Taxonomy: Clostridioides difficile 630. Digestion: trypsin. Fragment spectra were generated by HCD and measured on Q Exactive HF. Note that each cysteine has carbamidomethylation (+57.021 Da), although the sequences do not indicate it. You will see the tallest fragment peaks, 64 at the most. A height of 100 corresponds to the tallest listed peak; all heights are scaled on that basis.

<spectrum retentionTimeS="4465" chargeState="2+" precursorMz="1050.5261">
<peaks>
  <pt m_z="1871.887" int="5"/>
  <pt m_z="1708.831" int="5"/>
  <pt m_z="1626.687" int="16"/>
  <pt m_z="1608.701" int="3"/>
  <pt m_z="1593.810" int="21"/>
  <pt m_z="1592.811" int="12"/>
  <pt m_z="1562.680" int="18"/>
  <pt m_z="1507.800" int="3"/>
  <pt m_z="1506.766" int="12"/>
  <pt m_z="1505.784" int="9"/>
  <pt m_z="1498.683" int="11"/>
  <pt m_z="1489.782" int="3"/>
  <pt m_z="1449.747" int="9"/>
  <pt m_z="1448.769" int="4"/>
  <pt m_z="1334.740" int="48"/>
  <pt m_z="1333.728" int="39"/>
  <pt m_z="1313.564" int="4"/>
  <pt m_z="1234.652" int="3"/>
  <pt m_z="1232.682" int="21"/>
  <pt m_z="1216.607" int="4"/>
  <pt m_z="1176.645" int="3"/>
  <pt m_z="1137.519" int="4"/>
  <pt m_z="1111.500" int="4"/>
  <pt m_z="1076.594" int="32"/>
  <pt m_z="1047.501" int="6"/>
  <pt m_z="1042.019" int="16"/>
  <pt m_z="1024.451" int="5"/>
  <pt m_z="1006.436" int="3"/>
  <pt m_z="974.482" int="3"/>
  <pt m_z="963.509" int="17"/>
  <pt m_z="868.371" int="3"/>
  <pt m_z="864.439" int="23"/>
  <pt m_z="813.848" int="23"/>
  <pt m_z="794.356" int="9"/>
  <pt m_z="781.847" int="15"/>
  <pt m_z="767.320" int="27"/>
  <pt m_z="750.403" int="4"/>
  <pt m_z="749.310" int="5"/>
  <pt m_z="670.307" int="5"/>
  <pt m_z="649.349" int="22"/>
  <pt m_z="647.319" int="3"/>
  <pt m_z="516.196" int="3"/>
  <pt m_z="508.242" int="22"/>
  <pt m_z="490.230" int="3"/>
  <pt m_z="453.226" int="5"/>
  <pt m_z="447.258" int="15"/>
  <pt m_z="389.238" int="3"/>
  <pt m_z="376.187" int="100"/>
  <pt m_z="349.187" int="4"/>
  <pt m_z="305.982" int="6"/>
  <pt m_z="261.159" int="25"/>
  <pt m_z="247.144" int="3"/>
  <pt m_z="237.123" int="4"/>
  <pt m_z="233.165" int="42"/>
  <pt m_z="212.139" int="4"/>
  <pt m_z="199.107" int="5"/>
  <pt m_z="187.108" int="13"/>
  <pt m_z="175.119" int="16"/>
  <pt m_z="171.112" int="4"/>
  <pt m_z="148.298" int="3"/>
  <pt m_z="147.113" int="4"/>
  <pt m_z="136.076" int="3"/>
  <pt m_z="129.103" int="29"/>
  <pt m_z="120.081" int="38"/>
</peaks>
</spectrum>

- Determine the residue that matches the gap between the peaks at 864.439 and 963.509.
  A gap of 99.070 fits valine (V), residue mass 99.068.

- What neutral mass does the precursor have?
  With 1.00728 as the proton mass, (m/z − 1.00728) × 2 = 2099.038 Da.

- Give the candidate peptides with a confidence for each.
  KTYDSGN(deam)TGVLVNTPVMFR
P(correct): 99%

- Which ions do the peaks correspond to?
  120.081 imm. F
136.076 imm. Y
171.112 int TP-CO
175.119 y1
199.107 int TP
212.139 b2-H2O
376.187 b3-NH3
453.226 y3
490.230 b4-H2O
508.242 b4
649.349 y5
749.310 b7-H2O
750.403 y6
767.320 b7
864.439 y7
868.371 b8
963.509 y8
1006.436 b10-H2O
1024.451 b10
1042.019 parent-NH3^2+
1076.594 y9
1232.682 y11
1333.728 y12
1334.740 y12 isotope
1448.769 y13
1505.784 y14
1592.811 y15
1593.810 y15 isotope